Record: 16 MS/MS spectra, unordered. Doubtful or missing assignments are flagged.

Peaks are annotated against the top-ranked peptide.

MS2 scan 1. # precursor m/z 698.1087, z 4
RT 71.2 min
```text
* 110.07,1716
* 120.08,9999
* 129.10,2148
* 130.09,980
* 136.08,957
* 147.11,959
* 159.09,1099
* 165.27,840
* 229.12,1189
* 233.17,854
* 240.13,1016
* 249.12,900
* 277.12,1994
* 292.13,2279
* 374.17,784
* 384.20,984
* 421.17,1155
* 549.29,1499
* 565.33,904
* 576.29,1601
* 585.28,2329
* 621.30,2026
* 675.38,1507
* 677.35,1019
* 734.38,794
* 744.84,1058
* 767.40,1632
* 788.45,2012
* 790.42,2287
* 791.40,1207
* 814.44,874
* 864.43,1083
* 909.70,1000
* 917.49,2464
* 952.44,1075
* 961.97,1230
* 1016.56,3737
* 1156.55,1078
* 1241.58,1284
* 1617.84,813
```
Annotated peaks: 147.11 y1; 576.29 y5; 675.38 y6; 788.45 y7; 1016.56 y9; 565.33 y10++; 734.38 y20+++; 790.42 y22+++; 292.13 b3; 421.17 b4; 917.49 b9; 129.10 y1-H2O; 130.09 y1-NH3; 229.12 internal-EV; 249.12 internal-FE-CO; 277.12 internal-FE; 374.17 internal-FEP; 120.08 F immonium
Candidates, best first:
#1 SGFEPASLKEEVGEEAIVELVEN(deam)GKK, high
Modifications: deamidation on N23
Source protein: Myosin-9 (MYH9, P35579)
Protein positions: 39-64
Species: Homo sapiens

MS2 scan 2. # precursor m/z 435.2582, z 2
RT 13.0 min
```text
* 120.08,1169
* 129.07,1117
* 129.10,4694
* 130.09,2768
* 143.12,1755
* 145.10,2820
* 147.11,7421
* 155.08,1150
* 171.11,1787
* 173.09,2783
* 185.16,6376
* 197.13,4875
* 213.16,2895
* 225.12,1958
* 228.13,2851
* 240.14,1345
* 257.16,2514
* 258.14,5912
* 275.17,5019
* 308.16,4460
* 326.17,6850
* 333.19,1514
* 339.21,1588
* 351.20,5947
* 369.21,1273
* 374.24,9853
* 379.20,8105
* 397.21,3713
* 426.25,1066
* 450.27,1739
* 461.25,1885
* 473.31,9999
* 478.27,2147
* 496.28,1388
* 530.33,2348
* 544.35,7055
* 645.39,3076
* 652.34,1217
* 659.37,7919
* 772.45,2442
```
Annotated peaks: 147.11 y1; 275.17 y2; 374.24 y3; 473.31 y4; 544.35 y5; 645.39 y6; 225.12 b2; 326.17 b3; 397.21 b4; 496.28 b5; 129.10 y1-H2O; 130.09 y1-NH3; 257.16 y2-H2O; 258.14 y2-NH3; 308.16 b3-H2O; 379.20 b4-H2O; 478.27 b5-H2O; 197.13 a2; 369.21 a4; 426.25 p-H2O++; 143.12 internal-AV-CO; 145.10 internal-TA-CO; 155.08 internal-TA-H2O; 171.11 internal-AV; 173.09 internal-TA; 228.13 internal-VQ
Candidates, best first:
#1 (pyro)-ELTAVVQK, moderate

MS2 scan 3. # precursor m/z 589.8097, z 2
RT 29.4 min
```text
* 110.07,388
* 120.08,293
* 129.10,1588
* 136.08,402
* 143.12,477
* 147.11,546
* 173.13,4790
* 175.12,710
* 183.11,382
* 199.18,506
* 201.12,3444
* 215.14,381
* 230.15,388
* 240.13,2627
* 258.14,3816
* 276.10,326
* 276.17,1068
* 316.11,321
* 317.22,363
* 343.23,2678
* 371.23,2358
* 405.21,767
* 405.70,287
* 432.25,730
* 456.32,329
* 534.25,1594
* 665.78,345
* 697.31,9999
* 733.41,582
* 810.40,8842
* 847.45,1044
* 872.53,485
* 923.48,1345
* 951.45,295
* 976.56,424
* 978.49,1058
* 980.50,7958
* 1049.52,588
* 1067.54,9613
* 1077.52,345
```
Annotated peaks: 147.11 y1; 317.22 y3; 432.25 y4; 733.41 y7; 847.45 y8; 978.49 y9; 201.12 b2; 129.10 y1-H2O; 183.11 b2-H2O; 173.13 a2
Candidates, best first:
#1 SLMNSTIN(deam)GIK, high
Modifications: deamidation on N8
Source protein: Unconventional myosin-Vc (MYO5C, Q9NQX4)
Protein positions: 1418-1428
Species: Homo sapiens

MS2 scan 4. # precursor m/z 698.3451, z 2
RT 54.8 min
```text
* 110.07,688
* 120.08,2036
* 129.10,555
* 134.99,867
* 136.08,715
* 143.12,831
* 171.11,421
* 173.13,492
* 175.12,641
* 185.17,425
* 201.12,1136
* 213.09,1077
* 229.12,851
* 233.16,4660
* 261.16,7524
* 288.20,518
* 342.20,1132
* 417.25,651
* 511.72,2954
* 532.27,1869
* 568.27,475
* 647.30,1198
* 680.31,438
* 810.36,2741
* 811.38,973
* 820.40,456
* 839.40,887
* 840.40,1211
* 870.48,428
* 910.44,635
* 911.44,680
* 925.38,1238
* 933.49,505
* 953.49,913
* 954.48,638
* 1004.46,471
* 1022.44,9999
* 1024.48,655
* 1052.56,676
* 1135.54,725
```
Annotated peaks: 175.12 y1; 288.20 y2; 417.25 y3; 532.27 y4; 647.30 y5; 810.36 y6; 925.38 y7; 1022.44 y8; 511.72 y8++; 1135.54 y9; 568.27 y9++; 261.16 b2; 233.16 a2; 213.09 internal-PD; 120.08 F immonium; 136.08 Y immonium
Candidates, best first:
#1 FLIPDYN(deam)DEIR, very high
Modifications: deamidation on N7
Source protein: KH domain-containing, RNA-binding, signal transduction-associated protein 3 (KHDRBS3, O75525)
Protein positions: 154-164
Species: Homo sapiens

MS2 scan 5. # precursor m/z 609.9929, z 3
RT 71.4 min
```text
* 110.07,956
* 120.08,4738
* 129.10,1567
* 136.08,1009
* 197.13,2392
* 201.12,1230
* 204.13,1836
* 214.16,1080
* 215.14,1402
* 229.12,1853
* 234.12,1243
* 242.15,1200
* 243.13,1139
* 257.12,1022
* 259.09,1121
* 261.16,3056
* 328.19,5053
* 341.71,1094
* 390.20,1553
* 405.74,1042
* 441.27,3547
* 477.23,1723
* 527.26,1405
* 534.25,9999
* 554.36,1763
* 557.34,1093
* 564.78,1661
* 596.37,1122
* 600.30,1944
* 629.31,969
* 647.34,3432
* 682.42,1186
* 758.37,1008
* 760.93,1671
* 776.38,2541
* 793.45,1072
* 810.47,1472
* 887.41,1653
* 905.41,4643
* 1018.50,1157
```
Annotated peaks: 204.13 y2; 390.20 y3; 477.23 y4; 534.25 y5; 647.34 y6; 776.38 y7; 905.41 y8; 1018.50 y9; 229.12 b2; 328.19 b3; 441.27 b4; 554.36 b5; 682.42 b6; 810.47 b7; 129.10 y1-H2O; 758.37 y7-H2O; 887.41 y8-H2O; 564.78 y10-H2O++; 629.31 y11-NH3++; 793.45 b7-NH3; 201.12 a2; 214.16 internal-LQ-CO; 215.14 internal-IE-CO; 242.15 internal-LQ; 243.13 internal-IE; 257.12 internal-QQ; 259.09 internal-EE
Candidates, best first:
#1 IDVLLQQIEELGSE(cam)GK, low
#2 IDVLLQQIEELGSEGK(cam), very low
Same sequence; the site is what is uncertain.

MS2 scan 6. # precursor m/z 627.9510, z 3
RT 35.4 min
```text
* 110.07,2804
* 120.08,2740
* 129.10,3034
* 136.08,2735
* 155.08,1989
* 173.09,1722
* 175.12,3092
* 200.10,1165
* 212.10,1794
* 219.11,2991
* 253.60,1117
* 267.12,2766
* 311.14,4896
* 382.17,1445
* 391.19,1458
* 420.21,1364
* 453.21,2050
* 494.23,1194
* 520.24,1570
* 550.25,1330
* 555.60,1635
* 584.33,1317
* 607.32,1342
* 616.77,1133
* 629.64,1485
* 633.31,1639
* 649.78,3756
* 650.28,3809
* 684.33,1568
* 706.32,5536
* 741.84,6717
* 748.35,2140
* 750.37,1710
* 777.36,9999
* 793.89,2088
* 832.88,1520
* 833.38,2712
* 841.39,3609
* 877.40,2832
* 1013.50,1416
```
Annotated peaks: 175.12 y1; 391.19 y3; 520.24 y4; 748.35 y6; 649.78 y11++; 706.32 y12++; 741.84 y13++; 777.36 y14++; 841.39 y15++; 877.40 b9; 494.23 y8-H2O++; 832.88 y15-NH3++; 311.14 b3-H2O; 382.17 b4-H2O; 453.21 b5-H2O; 173.09 a2; 200.10 internal-AQ; 650.28 y11++ isotope; 833.38 y15-NH3++ isotope
Candidates, best first:
#1 EAQAALAEAQEDLESER + a sodium ion in place of a proton (+21.982 Da) (site open), high
Source protein: Myosin-14 (MYH14, Q7Z406)
Protein positions: 1132-1148
Species: Homo sapiens

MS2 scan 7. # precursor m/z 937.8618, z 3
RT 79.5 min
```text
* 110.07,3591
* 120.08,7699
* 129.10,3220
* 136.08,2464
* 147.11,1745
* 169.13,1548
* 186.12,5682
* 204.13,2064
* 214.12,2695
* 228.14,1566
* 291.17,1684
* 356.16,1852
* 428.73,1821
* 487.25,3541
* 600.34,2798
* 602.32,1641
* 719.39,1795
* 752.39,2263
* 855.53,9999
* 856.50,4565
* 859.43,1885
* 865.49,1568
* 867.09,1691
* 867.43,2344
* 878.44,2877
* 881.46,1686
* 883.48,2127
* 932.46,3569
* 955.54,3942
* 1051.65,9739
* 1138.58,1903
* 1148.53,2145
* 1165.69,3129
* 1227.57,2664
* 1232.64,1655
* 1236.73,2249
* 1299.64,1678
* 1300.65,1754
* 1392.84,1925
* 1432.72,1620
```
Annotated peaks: 147.11 y1; 855.53 y8; 1051.65 y10; 1165.69 y11; 1236.73 y12; 1392.84 y14; 955.54 y19++; 487.25 b5; 600.34 b6; 129.10 y1-H2O; 356.16 b4-H2O; 883.48 b9-H2O; 228.14 internal-GVA; 136.08 Y immonium
Candidates, best first:
#1 NSTALISTIPGTYVGVANPVPASLLLNK selected as M+1, high
Modifications: none
Source protein: BCL-6 corepressor-like protein 1 (BCORL1, Q5H9F3)
Protein positions: 705-732
Species: Homo sapiens

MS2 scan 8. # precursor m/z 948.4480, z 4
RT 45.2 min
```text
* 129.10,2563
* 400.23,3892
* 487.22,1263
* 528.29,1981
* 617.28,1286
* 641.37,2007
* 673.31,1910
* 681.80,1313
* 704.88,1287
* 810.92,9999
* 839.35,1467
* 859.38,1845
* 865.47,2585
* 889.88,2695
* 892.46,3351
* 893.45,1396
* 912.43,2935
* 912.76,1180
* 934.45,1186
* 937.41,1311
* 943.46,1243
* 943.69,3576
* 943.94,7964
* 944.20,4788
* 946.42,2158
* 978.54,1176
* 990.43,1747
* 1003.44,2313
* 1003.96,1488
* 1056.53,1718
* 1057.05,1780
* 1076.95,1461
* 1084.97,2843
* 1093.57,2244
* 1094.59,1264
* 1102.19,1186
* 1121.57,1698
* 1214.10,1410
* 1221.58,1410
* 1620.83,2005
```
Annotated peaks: 400.23 y3; 528.29 y4; 641.37 y5; 865.47 y7; 978.54 y8; 1093.57 y9; 704.88 y12++; 1620.83 y14; 810.92 y14++; 892.46 y15++; 1056.53 y18++; 1214.10 y21++; 487.22 b4; 673.31 b6; 859.38 b8; 990.43 b9; 617.28 b11++; 681.80 b12++; 839.35 b15++; 889.88 b16++; 946.42 b17++; 1003.44 b18++; 1084.97 b19++; 937.41 b17-H2O++; 943.46 p-H2O++++; 943.69 p-NH3++++; 943.94 p-NH3++++ isotope; 944.20 p-NH3++++ 2nd isotope
Candidates, best first:
#1 KDQDSVGEMKDEGEETLNYPDTTIDLSHLQPQR selected as M+2, very high
Modifications: none
Source protein: Ribosome quality control complex subunit NEMF (NEMF, O60524)
Protein positions: 759-791
Species: Homo sapiens

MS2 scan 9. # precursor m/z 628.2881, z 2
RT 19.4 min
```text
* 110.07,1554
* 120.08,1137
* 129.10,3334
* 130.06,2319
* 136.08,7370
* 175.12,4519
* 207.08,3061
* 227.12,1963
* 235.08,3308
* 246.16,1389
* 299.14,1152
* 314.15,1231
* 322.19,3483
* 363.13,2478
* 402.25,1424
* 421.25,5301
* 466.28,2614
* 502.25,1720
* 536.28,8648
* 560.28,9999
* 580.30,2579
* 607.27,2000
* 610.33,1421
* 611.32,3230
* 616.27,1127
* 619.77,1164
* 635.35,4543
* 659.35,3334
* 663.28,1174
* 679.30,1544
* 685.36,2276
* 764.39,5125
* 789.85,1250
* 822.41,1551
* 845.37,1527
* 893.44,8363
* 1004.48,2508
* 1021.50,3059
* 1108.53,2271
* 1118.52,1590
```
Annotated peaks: 175.12 y1; 322.19 y2; 421.25 y3; 536.28 y4; 635.35 y5; 764.39 y6; 893.44 y7; 1021.50 y8; 1108.53 y9; 235.08 b2; 363.13 b3; 1004.48 y8-NH3; 502.25 y8-H2O++; 299.14 b3-CH4SO; 207.08 a2; 619.77 p-NH3++; 120.08 F immonium
Candidates, best first:
#1 M(ox)SQEEVN(deam)VFR, very high
Modifications: oxidation on M1 and deamidation on N7
Source protein: Probable ATP-dependent RNA helicase DDX46 (DDX46, Q7L014)
Protein positions: 345-354
Species: Homo sapiens

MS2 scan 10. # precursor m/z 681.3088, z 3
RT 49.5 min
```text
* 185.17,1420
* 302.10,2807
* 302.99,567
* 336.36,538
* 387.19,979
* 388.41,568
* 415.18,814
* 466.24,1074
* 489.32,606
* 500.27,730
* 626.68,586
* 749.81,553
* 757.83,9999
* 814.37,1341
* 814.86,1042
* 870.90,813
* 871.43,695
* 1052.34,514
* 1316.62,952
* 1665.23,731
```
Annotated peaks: 466.24 y4; 757.83 y14++; 814.37 y15++; 302.10 b3; 415.18 b4; 387.19 a4
Candidates, best first:
#1 ADDLLPLGDQTQDGDFGSR with a sodium ion in place of a proton (+21.982 Da); the site is not settled, low

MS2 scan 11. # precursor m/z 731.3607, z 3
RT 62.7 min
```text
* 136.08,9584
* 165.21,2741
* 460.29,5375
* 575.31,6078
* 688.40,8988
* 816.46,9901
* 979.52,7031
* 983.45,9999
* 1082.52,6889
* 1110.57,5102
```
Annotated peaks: 460.29 y4; 575.31 y5; 688.40 y6; 816.46 y7; 979.52 y8; 1110.57 y9; 983.45 b9; 1082.52 b10; 136.08 Y immonium
Candidates, best first:
#1 C(cam)VLHVMN(deam)GAVMYQIDSVVR, high
Modifications: carbamidomethylation on C1 and deamidation on N7
Source protein: Kelch-like ECH-associated protein 1 (KEAP1, Q14145)
Protein positions: 151-169
Species: Homo sapiens

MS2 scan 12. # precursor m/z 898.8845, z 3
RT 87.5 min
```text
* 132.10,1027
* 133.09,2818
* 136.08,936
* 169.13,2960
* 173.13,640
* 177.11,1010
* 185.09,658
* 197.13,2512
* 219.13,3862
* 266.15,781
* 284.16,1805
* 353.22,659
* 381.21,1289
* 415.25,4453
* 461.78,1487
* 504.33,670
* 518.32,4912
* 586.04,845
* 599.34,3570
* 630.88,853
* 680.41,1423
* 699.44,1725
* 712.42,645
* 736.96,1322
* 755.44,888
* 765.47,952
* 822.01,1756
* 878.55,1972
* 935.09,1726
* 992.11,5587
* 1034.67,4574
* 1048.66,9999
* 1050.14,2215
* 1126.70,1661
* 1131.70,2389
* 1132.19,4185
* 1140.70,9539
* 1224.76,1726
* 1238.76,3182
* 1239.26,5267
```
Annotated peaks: 132.10 y1; 219.13 y2; 415.25 y4; 599.34 y6; 712.42 y7; 461.78 b8++; 518.32 b9++; 630.88 b11++; 680.41 b12++; 736.96 b13++; 765.47 b14++; 822.01 b15++; 878.55 b16++; 935.09 b17++; 992.11 b18++; 1048.66 b19++; 1140.70 b21++; 1238.76 b23++; 1131.70 b21-H2O++; 1132.19 b21-NH3++; 169.13 internal-PV-CO; 185.09 internal-PS; 197.13 internal-PV; 266.15 internal-SPV-H2O; 284.16 internal-SPV; 381.21 internal-PSPV; 1239.26 b23++ isotope
Candidates, best first:
#1 RRPLSQLALPQVLGLILNLPSPVSL, very high
Modifications: none
Source protein: Josephin-2 (JOSD2, Q8TAC2)
Protein positions: 90-114
Species: Homo sapiens

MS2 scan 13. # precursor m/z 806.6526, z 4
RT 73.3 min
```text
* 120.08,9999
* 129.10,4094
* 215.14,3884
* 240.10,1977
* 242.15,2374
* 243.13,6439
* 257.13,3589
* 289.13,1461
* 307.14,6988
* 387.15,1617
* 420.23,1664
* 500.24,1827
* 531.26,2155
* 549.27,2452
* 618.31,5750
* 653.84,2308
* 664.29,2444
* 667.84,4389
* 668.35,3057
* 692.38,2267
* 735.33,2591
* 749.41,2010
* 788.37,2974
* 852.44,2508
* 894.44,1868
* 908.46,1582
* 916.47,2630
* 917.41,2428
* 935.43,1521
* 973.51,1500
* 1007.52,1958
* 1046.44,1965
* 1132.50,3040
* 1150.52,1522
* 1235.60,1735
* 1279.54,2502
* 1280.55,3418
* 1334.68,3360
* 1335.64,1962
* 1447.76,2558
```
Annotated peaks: no assignments
Candidates, best first: none found

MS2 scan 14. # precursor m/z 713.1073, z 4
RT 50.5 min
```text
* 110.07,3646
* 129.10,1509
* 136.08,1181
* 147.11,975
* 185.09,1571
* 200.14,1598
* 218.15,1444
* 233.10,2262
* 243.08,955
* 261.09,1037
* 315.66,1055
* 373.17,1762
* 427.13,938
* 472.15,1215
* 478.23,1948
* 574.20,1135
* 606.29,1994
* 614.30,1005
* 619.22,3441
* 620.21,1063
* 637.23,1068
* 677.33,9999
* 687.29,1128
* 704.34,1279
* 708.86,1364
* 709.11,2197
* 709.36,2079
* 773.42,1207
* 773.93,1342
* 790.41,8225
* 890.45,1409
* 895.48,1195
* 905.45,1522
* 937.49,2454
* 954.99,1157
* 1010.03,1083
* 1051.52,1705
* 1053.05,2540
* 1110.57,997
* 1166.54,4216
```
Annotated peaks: no assignments
Candidates, best first: not identified

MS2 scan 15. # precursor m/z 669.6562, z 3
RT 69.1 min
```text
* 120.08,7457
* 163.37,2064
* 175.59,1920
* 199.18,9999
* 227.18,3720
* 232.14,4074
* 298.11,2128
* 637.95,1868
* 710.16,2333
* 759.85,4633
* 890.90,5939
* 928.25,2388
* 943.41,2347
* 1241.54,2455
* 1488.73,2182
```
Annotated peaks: 232.14 y2; 943.41 y7; 759.85 y13++; 890.90 y15++; 227.18 b2; 199.18 a2; 120.08 F immonium
Candidates, best first:
#1 IIFDGVNSAFHLWC(cam)N(deam)GR, high
Modifications: carbamidomethylation on C14 and deamidation on N15
Source protein: Beta-galactosidase (lacZ, P00722)
Protein positions: 142-158
Species: Escherichia coli

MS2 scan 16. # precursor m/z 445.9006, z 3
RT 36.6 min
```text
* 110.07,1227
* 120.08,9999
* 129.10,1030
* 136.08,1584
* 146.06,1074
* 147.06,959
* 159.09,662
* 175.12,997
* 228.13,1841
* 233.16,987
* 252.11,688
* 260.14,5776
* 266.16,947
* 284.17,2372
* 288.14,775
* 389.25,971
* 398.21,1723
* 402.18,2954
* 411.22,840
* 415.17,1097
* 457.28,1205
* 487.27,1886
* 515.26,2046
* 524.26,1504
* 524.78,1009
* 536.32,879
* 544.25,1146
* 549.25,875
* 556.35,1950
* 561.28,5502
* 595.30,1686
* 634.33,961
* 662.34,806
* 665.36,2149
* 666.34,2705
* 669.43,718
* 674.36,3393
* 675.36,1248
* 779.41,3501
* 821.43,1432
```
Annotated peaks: 284.17 y2; 398.21 y3; 561.28 y4; 674.36 y5; 821.43 y6; 411.22 y6++; 524.78 y9++; 288.14 b2; 402.18 b4; 515.26 b5; 662.34 b6; 595.30 b10++; 129.10 y1-H2O; 266.16 y2-H2O; 544.25 y4-NH3; 147.06 a1; 260.14 a2; 487.27 a5; 634.33 a6; 228.13 internal-IGG; 252.11 internal-NH; 415.17 internal-YNH; 110.07 H immonium; 120.08 F immonium; 136.08 Y immonium
Candidates, best first:
#1 (carb)-MIGGLFIYNHK, high
Modifications: carbamylation on the N-terminus
Source protein: AP-2 complex subunit mu (AP2M1, Q96CW1)
Protein positions: 1-11
Species: Homo sapiens

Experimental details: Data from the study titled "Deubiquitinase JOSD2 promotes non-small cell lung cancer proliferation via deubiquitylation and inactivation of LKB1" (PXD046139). Sample organism: Homo sapiens. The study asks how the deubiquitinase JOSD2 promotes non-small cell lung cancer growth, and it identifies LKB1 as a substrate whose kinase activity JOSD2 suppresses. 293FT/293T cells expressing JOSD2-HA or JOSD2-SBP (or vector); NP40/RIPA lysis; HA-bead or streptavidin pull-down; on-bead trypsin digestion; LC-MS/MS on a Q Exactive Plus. Recorded for this sample: material: cell lysate affinity pull-down. The enzyme used for digestion was trypsin. Fragment spectra were generated by HCD and measured on Q Exactive Plus.